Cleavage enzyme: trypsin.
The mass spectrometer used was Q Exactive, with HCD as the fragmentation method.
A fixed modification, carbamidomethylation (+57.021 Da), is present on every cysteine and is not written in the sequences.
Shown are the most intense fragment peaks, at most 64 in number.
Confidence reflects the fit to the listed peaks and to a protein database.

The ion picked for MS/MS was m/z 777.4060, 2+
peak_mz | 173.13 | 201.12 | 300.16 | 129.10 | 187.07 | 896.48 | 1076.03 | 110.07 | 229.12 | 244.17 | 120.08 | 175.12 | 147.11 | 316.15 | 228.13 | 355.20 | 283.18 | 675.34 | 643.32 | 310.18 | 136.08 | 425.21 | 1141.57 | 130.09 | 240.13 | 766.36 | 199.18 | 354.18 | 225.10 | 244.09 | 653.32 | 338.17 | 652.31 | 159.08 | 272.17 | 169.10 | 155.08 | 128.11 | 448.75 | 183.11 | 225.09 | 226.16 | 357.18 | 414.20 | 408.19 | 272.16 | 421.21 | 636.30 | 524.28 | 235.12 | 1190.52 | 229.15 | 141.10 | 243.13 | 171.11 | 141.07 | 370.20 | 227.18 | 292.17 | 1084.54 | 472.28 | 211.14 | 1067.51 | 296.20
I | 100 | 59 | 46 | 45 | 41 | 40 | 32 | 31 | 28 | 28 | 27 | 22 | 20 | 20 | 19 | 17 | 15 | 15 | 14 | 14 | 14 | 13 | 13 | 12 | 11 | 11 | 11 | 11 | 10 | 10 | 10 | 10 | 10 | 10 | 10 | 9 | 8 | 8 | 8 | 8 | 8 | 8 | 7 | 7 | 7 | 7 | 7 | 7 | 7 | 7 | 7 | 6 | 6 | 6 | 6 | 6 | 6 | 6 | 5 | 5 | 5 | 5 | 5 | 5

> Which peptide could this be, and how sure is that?
#1 GEILGGMPAANAVEPK | almost certain

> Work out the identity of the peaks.
y1-H2O at 129.10, y1-NH3 at 130.09, y1 at 147.11, a2 at 159.08, b2 at 187.07, y2-H2O at 226.16, int LGG at 228.13, int PAA at 240.13, y2 at 244.17, a3 at 272.16, b3 at 300.16, int PAAN at 354.18, y3-H2O at 355.20, int NAVE at 414.20, int PAANA at 425.21, y9++ at 448.75, y4 at 472.28, int PAANAV at 524.28, y9 at 896.48, y11-NH3 at 1067.51, y11 at 1084.54, y12 at 1141.57

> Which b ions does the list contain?
b2 and b3.